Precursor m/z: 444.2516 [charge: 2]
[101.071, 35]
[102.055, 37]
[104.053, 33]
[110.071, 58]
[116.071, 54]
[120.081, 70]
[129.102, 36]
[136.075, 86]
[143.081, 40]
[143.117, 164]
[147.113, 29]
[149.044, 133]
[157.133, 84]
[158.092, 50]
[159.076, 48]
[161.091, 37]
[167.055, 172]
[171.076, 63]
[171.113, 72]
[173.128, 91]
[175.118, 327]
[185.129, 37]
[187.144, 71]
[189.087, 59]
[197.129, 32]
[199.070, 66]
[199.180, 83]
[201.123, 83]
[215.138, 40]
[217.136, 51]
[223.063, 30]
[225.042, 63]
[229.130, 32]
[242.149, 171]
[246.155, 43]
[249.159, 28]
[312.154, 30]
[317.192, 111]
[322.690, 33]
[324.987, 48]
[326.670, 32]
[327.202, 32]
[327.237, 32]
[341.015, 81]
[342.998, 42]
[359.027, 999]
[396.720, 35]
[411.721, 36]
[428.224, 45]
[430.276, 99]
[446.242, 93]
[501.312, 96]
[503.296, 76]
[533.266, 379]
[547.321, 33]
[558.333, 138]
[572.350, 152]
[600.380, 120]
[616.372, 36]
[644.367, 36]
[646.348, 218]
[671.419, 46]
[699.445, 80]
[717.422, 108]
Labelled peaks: 175.118 -> y1 | 246.155 -> y2 | 533.266 -> y5 | 646.348 -> y6 | 242.149 -> b2 | 158.092 -> y1-NH3 | 229.130 -> y2-NH3 | 428.224 -> y4-H2O | 143.117 -> a1 | 327.237 -> a3 | 102.055 -> immonium E
Top candidate: K(+42.01)AISAEAR
Estimated probability: 0.95
Modified residues: acetylation on K1
Calculated mass: 886.4872 Da
Mass error: +1.6 ppm
Bond coverage: 4 of 7
Precursor neutral mass: 886.489 Da

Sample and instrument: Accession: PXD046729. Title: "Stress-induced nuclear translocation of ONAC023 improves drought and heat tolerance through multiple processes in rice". The sample analysed here came from Oryza sativa. Experimental condition: strain: Zhonghua 11 (japonica); material: seedlings; extract: anti-FLAG immunoprecipitation, in-gel trypsin digest. Tandem mass spectra were obtained on LTQ Orbitrap Velos.